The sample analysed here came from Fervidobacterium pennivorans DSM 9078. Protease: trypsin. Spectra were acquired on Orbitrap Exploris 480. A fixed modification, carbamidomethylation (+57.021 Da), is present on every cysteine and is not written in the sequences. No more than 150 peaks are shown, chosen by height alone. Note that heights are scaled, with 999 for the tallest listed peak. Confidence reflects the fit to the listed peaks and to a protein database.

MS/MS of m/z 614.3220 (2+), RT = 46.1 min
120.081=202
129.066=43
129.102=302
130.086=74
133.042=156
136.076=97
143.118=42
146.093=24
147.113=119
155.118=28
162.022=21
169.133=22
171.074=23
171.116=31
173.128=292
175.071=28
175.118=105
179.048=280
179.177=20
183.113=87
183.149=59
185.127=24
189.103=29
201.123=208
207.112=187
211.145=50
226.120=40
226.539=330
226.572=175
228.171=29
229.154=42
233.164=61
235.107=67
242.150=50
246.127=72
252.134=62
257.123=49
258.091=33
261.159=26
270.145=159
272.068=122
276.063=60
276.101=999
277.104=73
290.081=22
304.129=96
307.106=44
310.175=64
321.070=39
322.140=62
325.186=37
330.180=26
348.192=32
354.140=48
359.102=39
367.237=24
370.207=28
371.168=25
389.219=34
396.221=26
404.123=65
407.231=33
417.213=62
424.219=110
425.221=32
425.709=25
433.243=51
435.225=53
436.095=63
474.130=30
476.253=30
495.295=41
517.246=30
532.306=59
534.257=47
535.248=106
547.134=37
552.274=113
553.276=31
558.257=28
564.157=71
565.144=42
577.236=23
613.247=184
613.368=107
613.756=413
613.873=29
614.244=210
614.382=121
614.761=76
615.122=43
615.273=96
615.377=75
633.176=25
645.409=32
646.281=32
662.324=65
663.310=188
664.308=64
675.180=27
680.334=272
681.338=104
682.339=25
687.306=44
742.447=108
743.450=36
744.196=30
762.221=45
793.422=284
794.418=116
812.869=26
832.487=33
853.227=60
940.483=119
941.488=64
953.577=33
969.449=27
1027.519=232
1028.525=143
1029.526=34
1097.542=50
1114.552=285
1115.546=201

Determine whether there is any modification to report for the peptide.
No, none to report.

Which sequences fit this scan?
ISSFIQQNYK
Conf.: 0.99

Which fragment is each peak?
y1 at 147.113, y2 at 310.175, y3 at 424.219, y4 at 552.274, y5 at 680.334, y6 at 793.422, y7 at 940.483, y8 at 1027.519, y9 at 1114.552, b2 at 201.123, b4 at 435.225, y1-H2O at 129.102, y1-NH3 at 130.086, y4-NH3 at 535.248, y5-NH3 at 663.310, b2-H2O at 183.113, b3-H2O at 270.145, b4-H2O at 417.213, a2 at 173.128, a4 at 407.231, internal-SSF-H2O at 304.129, internal-SSF at 322.140, internal-SFI-H2O at 330.180, internal-SFI at 348.192, internal-IQQ at 370.207, internal-QQN at 371.168, internal-FIQ at 389.219, internal-SFIQ at 476.253, imm(F) at 120.081, imm(Y) at 136.076, y3 M+1 at 425.221, y4 M+1 at 553.276, y5-NH3 M+1 at 664.308, y5 M+1 at 681.338, y5 M+2 at 682.339, y6 M+1 at 794.418, y7 M+1 at 941.488, y8 M+1 at 1028.525, y8 M+2 at 1029.526, y9 M+1 at 1115.546

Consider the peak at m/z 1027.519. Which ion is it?
The ion y8 gives the peak at m/z 1027.519; it corresponds to the last 8 residues (SFIQQNYK), charge 1+.

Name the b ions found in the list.
b2 and b4.

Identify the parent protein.
Small ribosomal subunit protein uS13 (rpsM, H9UD72), residues 56 to 65.

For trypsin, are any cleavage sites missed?
Missed sites: 0.